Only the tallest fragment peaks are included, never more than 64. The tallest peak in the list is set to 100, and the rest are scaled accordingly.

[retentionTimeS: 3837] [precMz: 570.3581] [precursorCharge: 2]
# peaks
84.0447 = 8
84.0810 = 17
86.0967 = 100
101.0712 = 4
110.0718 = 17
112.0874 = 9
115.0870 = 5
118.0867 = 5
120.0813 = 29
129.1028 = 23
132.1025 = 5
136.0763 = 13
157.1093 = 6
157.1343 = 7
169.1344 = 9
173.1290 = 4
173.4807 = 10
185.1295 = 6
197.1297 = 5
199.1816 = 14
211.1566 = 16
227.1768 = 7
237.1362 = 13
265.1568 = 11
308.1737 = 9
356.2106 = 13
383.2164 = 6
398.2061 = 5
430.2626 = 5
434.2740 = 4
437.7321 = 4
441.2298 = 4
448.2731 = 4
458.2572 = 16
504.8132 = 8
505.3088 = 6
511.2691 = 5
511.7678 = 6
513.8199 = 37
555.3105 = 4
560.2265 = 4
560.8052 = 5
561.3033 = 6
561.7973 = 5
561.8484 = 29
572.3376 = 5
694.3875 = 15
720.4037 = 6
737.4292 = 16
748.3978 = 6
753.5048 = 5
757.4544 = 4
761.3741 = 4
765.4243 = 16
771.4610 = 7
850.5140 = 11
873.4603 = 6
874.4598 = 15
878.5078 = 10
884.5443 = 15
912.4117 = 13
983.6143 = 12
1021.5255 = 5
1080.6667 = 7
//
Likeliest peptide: RVMAPRALLL, probability 99%
Mods: none
Molecular formula: C51H94N16O11S
Monoisotopic mass: 1138.7009 Da
Precursor mass error: +0.7 ppm
Matched intensity: 40%
Source protein: HLA class I histocompatibility antigen, C alpha chain (HLA-C, P10321)
Protein positions: 2-11
Stretches of unproven order: A7-L8
Fragment assignments:
  132.1025 y1
  753.5048 y7
  884.5443 y8
  983.6143 y9
  458.2572 b4
  555.3105 b5
  356.2106 b6²⁺
  448.2731 b8²⁺
  504.8132 b9²⁺
  227.1768 y2-H2O
  441.2298 b4-NH3
  694.3875 b6-NH3
  765.4243 b7-NH3
  383.2164 b7-NH3²⁺
  878.5078 b8-NH3
  430.2626 a4
  561.8484 parent-NH3²⁺
  86.0967 imm. L/I
  112.0874 imm. R-NH3

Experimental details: The specimen is from Homo sapiens. The sample: run type: fraction series; strain: SK-N-MC expressing HLA-A*02:01; material: cells; health: Ewing sarcoma; treatment: interferon gamma; dose: 100 IU/mL; time: 24 h; extract: HLA class I peptides (bb7.2 immunoprecipitation); fraction: 6. These are peptides measured without any protease digest. Mass spectrometer: Orbitrap Fusion. Fragmentation method: HCD.